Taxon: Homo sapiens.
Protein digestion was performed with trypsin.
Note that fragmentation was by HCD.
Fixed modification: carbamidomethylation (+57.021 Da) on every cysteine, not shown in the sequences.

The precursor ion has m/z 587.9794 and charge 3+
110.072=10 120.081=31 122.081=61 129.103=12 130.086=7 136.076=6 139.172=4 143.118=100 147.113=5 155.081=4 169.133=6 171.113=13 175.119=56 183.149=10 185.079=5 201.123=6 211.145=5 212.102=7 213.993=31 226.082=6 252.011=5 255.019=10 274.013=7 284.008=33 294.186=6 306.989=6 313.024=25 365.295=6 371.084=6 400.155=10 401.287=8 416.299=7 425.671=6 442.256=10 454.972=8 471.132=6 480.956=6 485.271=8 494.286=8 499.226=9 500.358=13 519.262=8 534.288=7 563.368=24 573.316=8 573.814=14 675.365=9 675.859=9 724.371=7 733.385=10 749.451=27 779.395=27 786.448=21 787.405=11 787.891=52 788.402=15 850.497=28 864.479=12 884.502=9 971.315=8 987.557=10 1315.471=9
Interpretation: GIQNGFGTHTWFLKR
Assignment confidence: high
Alternatives: none in contention
Mods: none; Chemical formula: C82H120N24O20; Theoretical neutral mass: 1760.9111 Da; Backbone bonds with an ion: 9 of 14; Stretches of unproven order: G1-I2, Q3-N4, G5-F6, G7-T8, L13-K14
Peak labels: 175.119 = y1 | 416.299 = y3 | 563.368 = y4 | 749.451 = y5 | 850.497 = y6 | 987.557 = y7 | 494.286 = y7++ | 573.316 = y9++ | 675.365 = y11++ | 171.113 = b2 | 485.271 = y7-H2O++ | 787.405 = y13-H2O++ | 787.891 = y13-NH3++ | 143.118 = a2 | 110.072 = H immonium | 120.081 = F immonium